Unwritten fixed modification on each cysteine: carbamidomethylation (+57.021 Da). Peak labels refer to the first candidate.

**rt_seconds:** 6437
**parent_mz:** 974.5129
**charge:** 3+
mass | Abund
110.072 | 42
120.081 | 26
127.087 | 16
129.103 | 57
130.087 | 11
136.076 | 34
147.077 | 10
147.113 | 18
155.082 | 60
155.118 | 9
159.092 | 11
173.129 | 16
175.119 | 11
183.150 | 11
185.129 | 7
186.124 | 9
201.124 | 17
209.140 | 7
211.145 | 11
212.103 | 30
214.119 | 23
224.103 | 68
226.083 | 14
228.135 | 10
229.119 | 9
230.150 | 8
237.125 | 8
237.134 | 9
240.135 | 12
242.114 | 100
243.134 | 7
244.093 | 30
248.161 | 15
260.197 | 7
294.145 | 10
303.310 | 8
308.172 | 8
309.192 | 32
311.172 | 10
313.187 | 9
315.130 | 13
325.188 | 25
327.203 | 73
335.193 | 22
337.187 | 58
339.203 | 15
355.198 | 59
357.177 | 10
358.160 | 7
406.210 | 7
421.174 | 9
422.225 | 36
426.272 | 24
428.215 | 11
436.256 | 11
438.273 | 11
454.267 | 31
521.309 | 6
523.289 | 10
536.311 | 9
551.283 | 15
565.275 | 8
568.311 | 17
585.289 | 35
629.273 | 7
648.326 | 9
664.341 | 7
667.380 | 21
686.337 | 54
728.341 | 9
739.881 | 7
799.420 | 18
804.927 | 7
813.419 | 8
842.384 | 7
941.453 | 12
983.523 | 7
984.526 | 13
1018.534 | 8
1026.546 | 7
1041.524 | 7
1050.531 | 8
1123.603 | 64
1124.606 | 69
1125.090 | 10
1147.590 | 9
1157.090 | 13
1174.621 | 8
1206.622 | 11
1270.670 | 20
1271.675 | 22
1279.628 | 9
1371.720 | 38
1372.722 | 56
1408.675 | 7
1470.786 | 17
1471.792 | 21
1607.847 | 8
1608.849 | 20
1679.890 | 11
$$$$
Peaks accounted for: y1 147.11; y2 248.16; y3 335.19; y4 422.23; y5 585.29; y6 686.34; y7 799.42; y9 1026.55; y10 1123.60; y11 1270.67; y12 1371.72; y13 1470.79; y14 1607.85; b4 311.17; y1-NH3 130.09; y2-H2O 230.15; y19-NH3^2+ 1041.52; y21-H2O^2+ 1147.59; a2 129.10; int(PGS-H2O) 224.10; int(PGS) 242.11; int(VAH) 308.17; int(VNV) 313.19; int(PNL) 325.19; int(IVN) 327.20; int(PGSI) 355.20; int(VSSM(+15.99)) 421.17; int(IVNV) 426.27; int(PNLI) 438.27; int(PGSIV) 454.27; int(PGSIVN) 568.31; immonium H 110.07; immonium F 120.08; immonium Y 136.08; y10 M+1 1124.61; y11 M+1 1271.68; y12 M+1 1372.72; y13 M+1 1471.79
Best hit: GVPGSIVNVSSM(+15.99)VAHVTFPNLITYSSTK (prob. 0.98)
Modifications: oxidation on M12
Elemental formula: C130H209N33O41S
Calculated mass: 2920.5004 Da
Explained intensity: 59%
Bonds covered: 14 of 27
Protein match: Carbonyl reductase [NADPH] 2 (Cbr2, P08074)
Order taken from the database: G1-G4, S5-A14, N20-L21

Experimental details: This one is from Mus musculus. The sample: strain: C57BL/6J; material: isolated lung alveolar type 2 cells; genotype: Sftpc I73T knock-in (I73T/CreERT). For digestion, trypsin was used. Spectra were recorded on Q Exactive HF using HCD fragmentation.